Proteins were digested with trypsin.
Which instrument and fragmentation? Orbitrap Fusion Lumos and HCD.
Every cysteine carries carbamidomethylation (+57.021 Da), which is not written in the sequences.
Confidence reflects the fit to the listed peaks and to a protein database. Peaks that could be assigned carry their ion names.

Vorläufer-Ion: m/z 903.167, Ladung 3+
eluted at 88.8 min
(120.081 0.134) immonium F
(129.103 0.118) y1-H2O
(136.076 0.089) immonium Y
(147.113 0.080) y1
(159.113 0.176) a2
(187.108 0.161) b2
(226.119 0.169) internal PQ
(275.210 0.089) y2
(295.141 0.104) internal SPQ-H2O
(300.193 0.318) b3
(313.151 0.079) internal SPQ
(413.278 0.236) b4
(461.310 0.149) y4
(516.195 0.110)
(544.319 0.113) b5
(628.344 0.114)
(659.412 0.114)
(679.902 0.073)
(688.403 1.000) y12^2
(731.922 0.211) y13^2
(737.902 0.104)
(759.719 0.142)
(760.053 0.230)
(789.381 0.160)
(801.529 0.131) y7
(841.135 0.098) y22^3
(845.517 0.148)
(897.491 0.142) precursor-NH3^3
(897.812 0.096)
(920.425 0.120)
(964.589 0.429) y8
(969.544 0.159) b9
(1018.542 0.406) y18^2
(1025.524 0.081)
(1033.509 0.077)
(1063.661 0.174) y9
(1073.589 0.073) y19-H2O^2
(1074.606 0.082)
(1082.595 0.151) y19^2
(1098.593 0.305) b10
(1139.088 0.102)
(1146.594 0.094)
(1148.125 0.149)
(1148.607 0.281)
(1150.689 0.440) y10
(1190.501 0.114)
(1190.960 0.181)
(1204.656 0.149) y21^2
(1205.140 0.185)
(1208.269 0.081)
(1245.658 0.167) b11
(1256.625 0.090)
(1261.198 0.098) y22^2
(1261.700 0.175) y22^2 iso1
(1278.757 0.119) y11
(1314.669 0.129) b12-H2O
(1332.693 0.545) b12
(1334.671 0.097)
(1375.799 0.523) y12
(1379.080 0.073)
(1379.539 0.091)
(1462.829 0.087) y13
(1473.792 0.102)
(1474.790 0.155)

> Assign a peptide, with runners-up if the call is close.
- SVLLMKPEAEFSPQSVYNLLSVKK - almost certain